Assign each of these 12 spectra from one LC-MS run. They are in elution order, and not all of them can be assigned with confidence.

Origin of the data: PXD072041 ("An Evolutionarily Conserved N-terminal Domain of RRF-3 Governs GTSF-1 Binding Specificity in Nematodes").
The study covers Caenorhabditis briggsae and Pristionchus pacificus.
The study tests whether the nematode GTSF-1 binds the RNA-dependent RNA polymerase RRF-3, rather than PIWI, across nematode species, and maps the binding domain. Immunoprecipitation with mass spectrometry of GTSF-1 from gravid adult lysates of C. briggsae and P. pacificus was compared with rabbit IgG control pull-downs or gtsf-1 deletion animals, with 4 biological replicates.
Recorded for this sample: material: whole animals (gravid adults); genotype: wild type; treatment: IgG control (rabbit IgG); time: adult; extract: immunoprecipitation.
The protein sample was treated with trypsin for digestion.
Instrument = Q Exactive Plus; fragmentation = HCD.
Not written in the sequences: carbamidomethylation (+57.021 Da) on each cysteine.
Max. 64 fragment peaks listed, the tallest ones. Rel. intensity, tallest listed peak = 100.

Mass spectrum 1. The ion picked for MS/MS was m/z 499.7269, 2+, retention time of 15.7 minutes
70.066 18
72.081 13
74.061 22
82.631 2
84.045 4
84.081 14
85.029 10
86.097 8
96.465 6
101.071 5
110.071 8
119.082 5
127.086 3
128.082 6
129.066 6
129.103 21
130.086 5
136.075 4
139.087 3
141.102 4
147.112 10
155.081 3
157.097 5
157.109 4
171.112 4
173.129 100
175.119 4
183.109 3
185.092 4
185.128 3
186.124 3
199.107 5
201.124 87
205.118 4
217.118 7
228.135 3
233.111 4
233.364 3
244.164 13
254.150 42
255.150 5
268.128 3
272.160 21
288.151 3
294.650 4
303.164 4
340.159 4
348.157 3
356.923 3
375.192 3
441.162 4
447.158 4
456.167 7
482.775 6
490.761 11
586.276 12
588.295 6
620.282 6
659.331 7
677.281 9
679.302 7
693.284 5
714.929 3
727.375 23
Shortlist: no confident match

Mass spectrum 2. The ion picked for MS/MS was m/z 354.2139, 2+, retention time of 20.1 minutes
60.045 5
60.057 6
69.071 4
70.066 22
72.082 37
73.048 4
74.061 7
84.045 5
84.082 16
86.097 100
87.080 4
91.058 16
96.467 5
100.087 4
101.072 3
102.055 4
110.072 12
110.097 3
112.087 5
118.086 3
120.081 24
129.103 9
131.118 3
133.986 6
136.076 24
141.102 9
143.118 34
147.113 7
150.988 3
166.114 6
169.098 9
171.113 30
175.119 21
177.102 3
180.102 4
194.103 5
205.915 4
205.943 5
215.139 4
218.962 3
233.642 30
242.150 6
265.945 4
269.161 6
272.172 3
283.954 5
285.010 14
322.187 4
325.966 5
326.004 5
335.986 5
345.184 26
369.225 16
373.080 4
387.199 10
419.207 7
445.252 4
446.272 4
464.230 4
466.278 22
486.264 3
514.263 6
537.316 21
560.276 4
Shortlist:
* AVAPPPR [65%]
Ions assigned:
70.066  immonium P
72.082  immonium V
112.087  immonium R-NH3
143.118  a2
171.113  b2
175.119  y1
233.642  y4++
242.150  b3
269.161  y5++
272.172  y2
369.225  y3
466.278  y4
537.316  y5

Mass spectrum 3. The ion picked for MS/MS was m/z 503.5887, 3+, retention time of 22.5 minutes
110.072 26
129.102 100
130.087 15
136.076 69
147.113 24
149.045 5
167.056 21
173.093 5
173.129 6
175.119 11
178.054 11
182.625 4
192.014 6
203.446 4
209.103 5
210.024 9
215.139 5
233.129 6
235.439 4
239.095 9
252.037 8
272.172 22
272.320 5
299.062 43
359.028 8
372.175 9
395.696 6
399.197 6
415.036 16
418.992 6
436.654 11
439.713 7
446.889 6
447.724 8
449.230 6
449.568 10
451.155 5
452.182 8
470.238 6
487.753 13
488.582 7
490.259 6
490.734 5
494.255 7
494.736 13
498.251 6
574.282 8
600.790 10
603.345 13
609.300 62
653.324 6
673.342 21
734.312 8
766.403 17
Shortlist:
* YKNEAHYIQNTK [98%]
Ions assigned:
110.072  immonium H
129.102  y1-H2O
130.087  y1-NH3
136.076  immonium Y
147.113  y1
173.093  y3-NH3++
209.103  int. AH
372.175  b6++
449.230  y11+++
449.568  y11+++ 13C
487.753  y8++
490.259  y4
574.282  b9++
600.790  y10-NH3++
603.345  y5
609.300  y10++
673.342  y11++
766.403  y6

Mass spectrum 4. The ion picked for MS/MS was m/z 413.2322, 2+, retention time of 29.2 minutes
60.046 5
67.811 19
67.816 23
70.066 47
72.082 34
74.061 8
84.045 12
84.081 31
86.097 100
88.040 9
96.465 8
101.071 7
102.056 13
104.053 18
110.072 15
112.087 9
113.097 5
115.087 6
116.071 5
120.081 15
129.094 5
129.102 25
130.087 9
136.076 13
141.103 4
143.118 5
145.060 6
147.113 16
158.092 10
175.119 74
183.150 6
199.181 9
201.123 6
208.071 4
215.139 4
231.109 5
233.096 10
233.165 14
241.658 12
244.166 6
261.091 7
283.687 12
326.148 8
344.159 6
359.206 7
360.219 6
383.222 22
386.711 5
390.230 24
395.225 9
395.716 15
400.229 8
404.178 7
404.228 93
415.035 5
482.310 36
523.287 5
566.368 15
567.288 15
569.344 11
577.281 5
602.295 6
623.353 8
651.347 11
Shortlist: unknown

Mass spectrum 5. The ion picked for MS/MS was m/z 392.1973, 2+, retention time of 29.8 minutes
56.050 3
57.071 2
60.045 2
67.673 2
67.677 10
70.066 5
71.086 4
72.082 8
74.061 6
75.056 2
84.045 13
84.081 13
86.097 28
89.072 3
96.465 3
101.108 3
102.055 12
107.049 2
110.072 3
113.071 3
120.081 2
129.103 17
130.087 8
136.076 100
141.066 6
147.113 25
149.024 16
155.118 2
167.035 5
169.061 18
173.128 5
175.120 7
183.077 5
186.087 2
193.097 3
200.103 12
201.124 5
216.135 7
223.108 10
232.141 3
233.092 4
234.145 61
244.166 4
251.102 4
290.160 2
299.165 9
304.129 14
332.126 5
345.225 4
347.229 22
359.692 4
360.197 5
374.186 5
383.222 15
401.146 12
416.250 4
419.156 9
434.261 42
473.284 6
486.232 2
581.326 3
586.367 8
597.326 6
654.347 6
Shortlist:
* EGYSLSK [98%]
Ions assigned:
60.045  immonium S
84.045  immonium E-H2O
84.081  immonium K-NH3
86.097  immonium L/I
101.108  immonium K
102.055  a1
129.103  y1-H2O
130.087  y1-NH3
136.076  immonium Y
147.113  y1
169.061  b2-H2O
173.128  int. SL-CO
201.124  int. SL
216.135  y2-H2O
223.108  int. YS-CO
233.092  int. YS-H2O
234.145  y2
251.102  int. YS
290.160  y5-H2O++
299.165  y5++
332.126  b3-H2O
347.229  y3
416.250  y4-H2O
419.156  b4-H2O
434.261  y4
597.326  y5
654.347  y6

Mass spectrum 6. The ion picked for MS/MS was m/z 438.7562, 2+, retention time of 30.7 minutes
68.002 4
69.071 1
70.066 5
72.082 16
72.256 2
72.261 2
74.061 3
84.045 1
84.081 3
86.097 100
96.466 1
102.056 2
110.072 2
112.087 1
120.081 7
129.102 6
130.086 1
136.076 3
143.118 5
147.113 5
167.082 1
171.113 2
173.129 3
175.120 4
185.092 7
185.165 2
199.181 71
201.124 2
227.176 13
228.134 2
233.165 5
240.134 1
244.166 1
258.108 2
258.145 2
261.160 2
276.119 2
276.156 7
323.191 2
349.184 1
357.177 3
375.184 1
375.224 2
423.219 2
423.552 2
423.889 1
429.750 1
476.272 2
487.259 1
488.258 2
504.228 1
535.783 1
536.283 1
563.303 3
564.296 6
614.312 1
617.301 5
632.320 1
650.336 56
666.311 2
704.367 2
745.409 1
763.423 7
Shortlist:
* LISSTVEK [99%]
Ions assigned:
72.082  immonium V
74.061  immonium T
84.045  immonium E-H2O
84.081  immonium K-NH3
86.097  immonium L/I
102.056  immonium E
129.102  y1-H2O
130.086  y1-NH3
147.113  y1
173.129  int. IS-CO
199.181  a2
201.124  int. IS
227.176  b2
258.108  int. SST-H2O
258.145  y2-H2O
276.119  int. SST
276.156  y2
375.224  y3
429.750  precursor-H2O++
476.272  y4
563.303  y5
632.320  y6-H2O
650.336  y6
745.409  y7-H2O
763.423  y7

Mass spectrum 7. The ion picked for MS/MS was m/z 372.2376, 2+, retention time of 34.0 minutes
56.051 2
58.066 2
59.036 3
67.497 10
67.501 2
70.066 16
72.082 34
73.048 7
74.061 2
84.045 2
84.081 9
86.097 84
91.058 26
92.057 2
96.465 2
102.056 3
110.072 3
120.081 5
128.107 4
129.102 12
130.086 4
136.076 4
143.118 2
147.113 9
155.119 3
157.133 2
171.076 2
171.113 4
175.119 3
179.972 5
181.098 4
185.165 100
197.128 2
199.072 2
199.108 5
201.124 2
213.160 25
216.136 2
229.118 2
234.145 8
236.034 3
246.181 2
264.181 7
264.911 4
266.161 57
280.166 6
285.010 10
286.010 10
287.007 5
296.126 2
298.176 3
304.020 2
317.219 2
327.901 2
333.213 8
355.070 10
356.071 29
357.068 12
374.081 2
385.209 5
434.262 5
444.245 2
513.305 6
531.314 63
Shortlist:
* LVPTVSK [80%]
Ions assigned:
70.066  immonium P
72.082  immonium V
74.061  immonium T
84.081  immonium K-NH3
86.097  immonium L/I
129.102  y1-H2O
130.086  y1-NH3
147.113  y1
171.113  int. PT-CO
181.098  int. PT-H2O
185.165  a2
197.128  int. VP
199.108  int. PT
201.124  int. TV
213.160  b2
216.136  y2-H2O
234.145  y2
266.161  y5++
280.166  int. VPT-H2O
298.176  int. VPT
333.213  y3
385.209  int. PTVS
434.262  y4
513.305  y5-H2O
531.314  y5

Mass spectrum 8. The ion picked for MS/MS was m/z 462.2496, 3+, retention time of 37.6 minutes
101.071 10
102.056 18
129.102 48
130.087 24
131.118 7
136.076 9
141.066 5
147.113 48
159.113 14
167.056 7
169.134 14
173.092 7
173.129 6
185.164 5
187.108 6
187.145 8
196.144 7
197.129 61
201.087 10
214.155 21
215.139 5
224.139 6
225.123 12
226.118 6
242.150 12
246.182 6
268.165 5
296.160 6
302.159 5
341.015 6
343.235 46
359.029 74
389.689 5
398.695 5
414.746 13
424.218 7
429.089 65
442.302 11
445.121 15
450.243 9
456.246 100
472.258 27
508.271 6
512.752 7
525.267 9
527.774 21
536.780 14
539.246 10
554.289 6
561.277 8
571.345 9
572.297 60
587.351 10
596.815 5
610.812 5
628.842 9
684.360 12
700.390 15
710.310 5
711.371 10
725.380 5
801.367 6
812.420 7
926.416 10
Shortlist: no reliable match

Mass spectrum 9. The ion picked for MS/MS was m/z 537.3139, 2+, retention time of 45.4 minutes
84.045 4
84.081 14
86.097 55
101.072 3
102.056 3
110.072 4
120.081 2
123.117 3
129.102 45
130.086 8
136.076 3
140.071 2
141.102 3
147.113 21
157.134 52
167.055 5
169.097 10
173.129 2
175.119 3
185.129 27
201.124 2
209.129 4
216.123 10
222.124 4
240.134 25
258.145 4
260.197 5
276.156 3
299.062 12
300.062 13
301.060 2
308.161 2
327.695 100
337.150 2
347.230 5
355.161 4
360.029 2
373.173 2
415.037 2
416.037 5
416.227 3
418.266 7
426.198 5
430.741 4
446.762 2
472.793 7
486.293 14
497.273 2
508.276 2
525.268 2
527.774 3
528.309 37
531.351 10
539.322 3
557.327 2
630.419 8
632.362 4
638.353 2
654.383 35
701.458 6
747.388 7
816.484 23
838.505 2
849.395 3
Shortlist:
* EKDAVLASLK [99%]
Ions assigned:
84.045  immonium E-H2O
84.081  immonium K-NH3
86.097  immonium L/I
102.056  a1
129.102  y1-H2O
130.086  y1-NH3
147.113  y1
240.134  b2-H2O
258.145  b2
260.197  y2
347.230  y3
355.161  b3-H2O
373.173  b3
418.266  y4
426.198  b4-H2O
472.793  y9++
525.268  b5-H2O
528.309  precursor-H2O++
531.351  y5
630.419  y6
638.353  b6-H2O
701.458  y7
816.484  y8

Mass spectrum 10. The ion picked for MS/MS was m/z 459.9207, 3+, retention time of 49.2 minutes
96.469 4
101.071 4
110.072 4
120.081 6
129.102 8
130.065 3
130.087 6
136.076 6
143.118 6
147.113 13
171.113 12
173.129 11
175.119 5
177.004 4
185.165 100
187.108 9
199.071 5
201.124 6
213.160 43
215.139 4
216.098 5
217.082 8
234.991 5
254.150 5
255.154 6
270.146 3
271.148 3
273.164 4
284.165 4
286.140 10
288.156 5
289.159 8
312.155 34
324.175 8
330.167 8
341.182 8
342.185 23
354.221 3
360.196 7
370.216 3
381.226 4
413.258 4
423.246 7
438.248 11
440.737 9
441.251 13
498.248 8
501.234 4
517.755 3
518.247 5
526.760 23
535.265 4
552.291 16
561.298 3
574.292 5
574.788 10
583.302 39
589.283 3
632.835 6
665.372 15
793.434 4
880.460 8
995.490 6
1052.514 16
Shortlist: not identified

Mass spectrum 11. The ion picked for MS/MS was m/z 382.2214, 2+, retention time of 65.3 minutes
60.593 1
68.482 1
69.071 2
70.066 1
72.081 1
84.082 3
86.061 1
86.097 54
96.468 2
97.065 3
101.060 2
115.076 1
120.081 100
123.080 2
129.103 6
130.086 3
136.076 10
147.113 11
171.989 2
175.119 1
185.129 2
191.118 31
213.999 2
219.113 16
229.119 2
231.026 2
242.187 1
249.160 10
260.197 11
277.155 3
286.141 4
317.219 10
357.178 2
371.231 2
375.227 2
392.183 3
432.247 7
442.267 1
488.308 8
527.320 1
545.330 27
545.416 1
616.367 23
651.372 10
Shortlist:
* FAIDGLK [95%]
Ions assigned:
84.082  immonium K-NH3
86.097  immonium L/I
120.081  immonium F
129.103  y1-H2O
130.086  y1-NH3
147.113  y1
185.129  int. AI
191.118  a2
219.113  b2
229.119  int. ID
242.187  y2-H2O
260.197  y2
286.141  int. IDG
317.219  y3
357.178  int. AIDG
432.247  y4
527.320  y5-H2O
545.330  y5
616.367  y6

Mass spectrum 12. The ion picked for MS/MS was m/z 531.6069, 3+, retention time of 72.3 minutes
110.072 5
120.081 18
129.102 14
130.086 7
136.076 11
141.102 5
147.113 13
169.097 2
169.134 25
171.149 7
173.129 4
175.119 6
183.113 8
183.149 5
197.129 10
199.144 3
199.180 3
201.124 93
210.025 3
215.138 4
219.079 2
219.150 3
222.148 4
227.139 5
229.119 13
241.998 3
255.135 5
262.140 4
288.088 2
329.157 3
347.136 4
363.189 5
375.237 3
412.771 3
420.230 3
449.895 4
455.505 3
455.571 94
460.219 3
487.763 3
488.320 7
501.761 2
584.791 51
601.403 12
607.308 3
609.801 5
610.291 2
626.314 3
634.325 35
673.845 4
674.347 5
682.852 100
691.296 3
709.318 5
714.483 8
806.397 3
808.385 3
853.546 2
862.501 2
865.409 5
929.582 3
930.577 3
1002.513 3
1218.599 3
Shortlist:
* DLPVFRPQNYTDK [95%]
Ions assigned:
120.081  immonium F
129.102  y1-H2O
130.086  y1-NH3
136.076  immonium Y
147.113  y1
169.134  int. PV-CO
197.129  int. PV
201.124  a2
229.119  b2
262.140  y2
363.189  y3
455.571  y11+++
584.791  y9++
607.308  b10-NH3++
634.325  y10++
673.845  y11-H2O++
674.347  y11-H2O++ 13C
682.852  y11++
865.409  y7